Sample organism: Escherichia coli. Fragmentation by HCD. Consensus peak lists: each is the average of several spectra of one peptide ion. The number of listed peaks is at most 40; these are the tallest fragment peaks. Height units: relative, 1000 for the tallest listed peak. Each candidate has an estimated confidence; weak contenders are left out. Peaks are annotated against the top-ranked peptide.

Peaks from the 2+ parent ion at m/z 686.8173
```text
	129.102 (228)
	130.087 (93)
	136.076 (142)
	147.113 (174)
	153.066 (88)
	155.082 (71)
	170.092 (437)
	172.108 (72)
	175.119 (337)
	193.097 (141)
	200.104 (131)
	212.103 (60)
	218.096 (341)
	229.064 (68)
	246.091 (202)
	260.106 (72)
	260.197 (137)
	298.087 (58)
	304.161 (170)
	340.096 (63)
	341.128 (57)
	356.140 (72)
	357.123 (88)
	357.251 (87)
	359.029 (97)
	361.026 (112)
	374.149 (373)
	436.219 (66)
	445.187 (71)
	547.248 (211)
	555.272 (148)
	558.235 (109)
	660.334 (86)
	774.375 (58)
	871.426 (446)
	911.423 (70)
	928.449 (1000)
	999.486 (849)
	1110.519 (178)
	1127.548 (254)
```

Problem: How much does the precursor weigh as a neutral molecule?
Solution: It is 1371.620 Da, since (m/z − 1.00728) × 2 gives that value.

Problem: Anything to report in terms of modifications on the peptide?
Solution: None.

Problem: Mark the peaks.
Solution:
175.119 → y1 +R
304.161 → y2 +E
547.248 → y4 +NE
660.334 → y5 +I
774.375 → y6 +N
871.426 → y7 +P
436.219 → y7++
928.449 → y8 +G
999.486 → y9 +A
1127.548 → y10 +Q
246.091 → b2 +NM
374.149 → b3 +Q
445.187 → b4 +A
911.423 → y8-NH3
1110.519 → y10-NH3
555.272 → y10-H2O++
229.064 → b2-NH3
356.140 → b3-H2O
357.123 → b3-NH3
218.096 → a2
155.082 → internal GP
172.108 → internal QA-CO
200.104 → internal QA
212.103 → internal PN
260.106 → internal MQ

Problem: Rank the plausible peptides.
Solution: NMQAGPNINEER
Match probability: 0.99

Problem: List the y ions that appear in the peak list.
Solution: y1, y2, y4, y5, y6, y7, y8, y9 and y10.

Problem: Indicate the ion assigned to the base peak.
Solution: m/z 928.449 is y8: the last 8 residues (GPNINEER), charge 1+.